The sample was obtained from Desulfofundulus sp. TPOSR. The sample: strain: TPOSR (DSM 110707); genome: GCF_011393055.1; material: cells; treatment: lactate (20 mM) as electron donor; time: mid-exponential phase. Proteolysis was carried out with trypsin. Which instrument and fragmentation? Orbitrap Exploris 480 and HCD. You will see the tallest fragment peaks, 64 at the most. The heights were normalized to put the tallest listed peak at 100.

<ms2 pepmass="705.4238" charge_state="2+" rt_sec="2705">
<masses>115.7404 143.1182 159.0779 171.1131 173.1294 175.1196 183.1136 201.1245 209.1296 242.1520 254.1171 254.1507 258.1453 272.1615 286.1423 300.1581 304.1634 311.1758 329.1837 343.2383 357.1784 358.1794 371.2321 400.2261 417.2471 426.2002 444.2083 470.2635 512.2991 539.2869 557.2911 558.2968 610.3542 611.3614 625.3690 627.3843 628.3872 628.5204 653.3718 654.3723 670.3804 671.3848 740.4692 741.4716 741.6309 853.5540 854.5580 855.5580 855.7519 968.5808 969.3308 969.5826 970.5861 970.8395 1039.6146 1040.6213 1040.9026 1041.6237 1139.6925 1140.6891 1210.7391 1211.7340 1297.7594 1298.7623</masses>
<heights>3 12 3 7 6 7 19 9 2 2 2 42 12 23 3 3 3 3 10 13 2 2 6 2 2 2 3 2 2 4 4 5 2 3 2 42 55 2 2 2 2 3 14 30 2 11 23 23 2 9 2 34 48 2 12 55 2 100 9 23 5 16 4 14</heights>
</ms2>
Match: ISAVADLLPILER (secure, 99%)
Precursor error: +2.9 ppm
Share of listed intensity explained: 34%
Bond coverage: 10 of 12
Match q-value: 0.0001
Order taken from the database: I1-S2, P9-I10
Explained peaks:
175.1196,y1
304.1634,y2
417.2471,y3
627.3843,y5
740.4692,y6
853.5540,y7
968.5808,y8
1039.6146,y9
201.1245,b2
272.1615,b3
371.2321,b4
557.2911,b6
670.3804,b7
610.3542,y5-NH3
183.1136,b2-H2O
254.1507,b3-H2O
539.2869,b6-H2O
173.1294,a2
343.2383,a4
242.1520,internal AVA
258.1453,internal SAV
286.1423,internal VAD
300.1581,internal ADL
329.1837,internal SAVA
357.1784,internal AVAD